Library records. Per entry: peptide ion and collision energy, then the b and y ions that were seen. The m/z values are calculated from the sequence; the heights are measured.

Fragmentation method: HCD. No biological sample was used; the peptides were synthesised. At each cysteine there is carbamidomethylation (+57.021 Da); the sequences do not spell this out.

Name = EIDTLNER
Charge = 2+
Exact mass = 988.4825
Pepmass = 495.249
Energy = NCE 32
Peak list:
175.12 16.00 y1
243.13 7.00 b2
266.15 1.00 y4(2+)
304.16 11.00 y2
316.67 2.00 y5(2+)
358.16 1.00 b3
418.20 54.98 y3
531.29 49.00 y4
632.34 42.99 y5
747.36 100.00 y6
860.45 2.00 y7

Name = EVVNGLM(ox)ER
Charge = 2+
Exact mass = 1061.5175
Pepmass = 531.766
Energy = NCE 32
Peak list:
175.12 15.00 y1
229.12 56.01 b2
304.16 9.00 y2
328.19 4.00 b3
368.18 5.00 y6(2+)
417.71 3.00 y7(2+)
451.20 30.00 y3
564.28 13.00 y4
621.30 68.02 y5
735.35 100.00 y6
834.41 64.01 y7
933.48 1.00 y8

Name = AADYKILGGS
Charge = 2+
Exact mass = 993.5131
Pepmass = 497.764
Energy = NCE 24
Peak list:
106.05 14.00 y1
143.08 62.99 b2
163.07 10.00 y2
220.09 13.00 y3
258.11 24.00 b3
333.18 5.00 y4
421.17 6.00 b4
426.73 7.00 y8(2+)
445.24 1.00 b9(2+)
446.26 4.00 y5
462.25 10.00 y9(2+)
549.27 3.00 b5
574.36 18.01 y6
662.35 10.00 b6
737.42 29.00 y7
775.43 31.01 b7
832.46 12.00 b8
852.45 100.00 y8
889.48 10.00 b9
923.48 10.00 y9

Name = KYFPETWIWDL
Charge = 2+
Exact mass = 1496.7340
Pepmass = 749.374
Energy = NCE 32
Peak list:
132.10 26.00 y1
247.13 58.98 y2
292.17 7.00 b2
433.21 25.00 y3
439.23 41.99 b3
626.31 6.00 b9(2+)
665.33 14.00 b5
766.38 32.01 b6
952.46 79.00 b7
1059.51 3.00 y8
1065.54 100.00 b8
1251.62 14.00 b9
1366.65 11.00 b10

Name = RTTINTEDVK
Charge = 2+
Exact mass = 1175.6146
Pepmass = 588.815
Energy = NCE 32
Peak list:
147.11 30.00 y1
246.18 48.00 y2
344.19 2.00 b6(2+)
359.20 1.00 b3
361.21 6.00 y3
466.23 2.00 b8(2+)
472.29 5.00 b4
490.25 1.00 y4
586.33 8.00 b5
591.30 1.00 y5
687.38 5.00 b6
705.34 1.00 y6
816.42 9.00 b7
931.45 100.00 b8
1020.52 2.00 y9
1030.52 15.00 b9

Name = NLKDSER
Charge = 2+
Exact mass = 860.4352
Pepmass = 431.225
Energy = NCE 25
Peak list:
175.12 10.00 y1
228.13 18.01 b2
304.16 2.00 y2
317.66 29.00 y5(2+)
374.20 31.01 y6(2+)
391.19 20.00 y3
471.26 5.00 b4
506.22 60.01 y4
634.32 100.00 y5
687.33 3.00 b6
747.40 6.00 y6

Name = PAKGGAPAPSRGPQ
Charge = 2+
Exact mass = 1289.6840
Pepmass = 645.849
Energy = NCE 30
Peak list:
147.08 3.00 y1
169.10 8.00 b2
244.13 9.00 y2
297.19 18.01 b3
354.21 5.00 b4
411.24 5.00 b5
482.27 47.00 b6
561.80 50.98 y12(2+)
572.81 3.00 b13(2+)
597.32 11.00 y13(2+)
641.34 14.00 y6
650.36 6.00 b8
712.37 3.00 y7
809.43 100.00 y8
880.46 5.00 y9
937.48 14.00 y10
994.51 43.99 y11

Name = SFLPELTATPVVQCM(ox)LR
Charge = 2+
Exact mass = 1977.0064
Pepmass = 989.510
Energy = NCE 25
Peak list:
175.12 7.00 y1
235.11 22.00 b2
348.19 11.00 b3
435.24 1.00 y3
445.24 2.00 b4
509.76 1.00 y8(2+)
574.29 8.00 b5
595.27 3.00 y4
687.37 16.00 b6
702.87 2.00 y12(2+)
723.33 12.00 y5
788.42 9.00 b7
815.92 100.00 y14(2+)
822.40 8.00 y6
859.46 6.00 b8
872.46 15.00 y15(2+)
921.46 1.00 y7
960.50 14.00 b9
1018.52 93.02 y8
1119.56 41.99 y9
1156.62 2.00 b11
1190.60 27.00 y10
1291.65 34.01 y11
1404.73 6.00 y12
1533.78 2.00 y13
1630.83 13.00 y14

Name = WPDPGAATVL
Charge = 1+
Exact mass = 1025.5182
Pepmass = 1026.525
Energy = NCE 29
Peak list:
284.14 9.00 b2
399.17 14.00 b3
496.22 3.00 b4
553.24 7.00 b5
624.28 31.01 b6
628.37 100.00 y7
695.31 40.99 b7
743.39 7.00 y8
796.36 28.00 b8
840.45 25.00 y9
895.43 48.00 b9

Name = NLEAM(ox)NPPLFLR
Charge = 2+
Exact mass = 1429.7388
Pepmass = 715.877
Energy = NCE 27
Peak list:
175.12 6.00 y1
228.13 35.01 b2
288.20 8.00 y2
357.18 23.00 b3
371.73 5.00 y6(2+)
428.21 11.00 b4
435.27 17.00 y3
502.27 4.00 y8(2+)
537.79 3.00 y9(2+)
548.36 2.00 y4
575.25 8.00 b5
602.31 3.00 y10(2+)
645.41 16.00 y5
658.86 3.00 y11(2+)
689.29 8.00 b6
742.46 100.00 y6
786.35 1.00 b7
856.50 38.99 y7
996.48 2.00 b9
1003.54 23.00 y8
1074.58 38.99 y9
1143.55 1.00 b10
1203.62 25.00 y10

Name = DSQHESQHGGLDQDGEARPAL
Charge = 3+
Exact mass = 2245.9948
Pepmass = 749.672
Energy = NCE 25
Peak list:
300.19 18.99 y3
331.12 3.00 b3
456.29 10.00 y4
468.18 21.00 b4
475.19 31.01 b8(2+)
478.74 4.00 y9(2+)
503.70 34.01 b9(2+)
527.33 29.00 y5
532.21 43.99 b10(2+)
588.76 62.01 b11(2+)
597.23 21.00 b5
646.27 100.00 b12(2+)
649.82 14.00 y13(2+)
656.37 7.00 y6
684.26 6.00 b6
710.30 40.99 b13(2+)
713.39 64.99 y7
718.35 33.01 y14(2+)
767.81 62.99 b14(2+)
782.38 4.00 y15(2+)
796.32 9.00 b15(2+)
812.32 16.00 b7
825.90 41.99 y16(2+)
828.42 48.00 y8
860.84 25.00 b16(2+)
890.42 41.99 y17(2+)
896.36 7.00 b17(2+)
949.38 13.00 b8
956.48 46.00 y9
958.95 64.01 y18(2+)
974.41 16.00 b18(2+)
1071.51 40.99 y10
1184.59 6.00 y11
1241.61 7.00 y12
1298.63 21.00 y13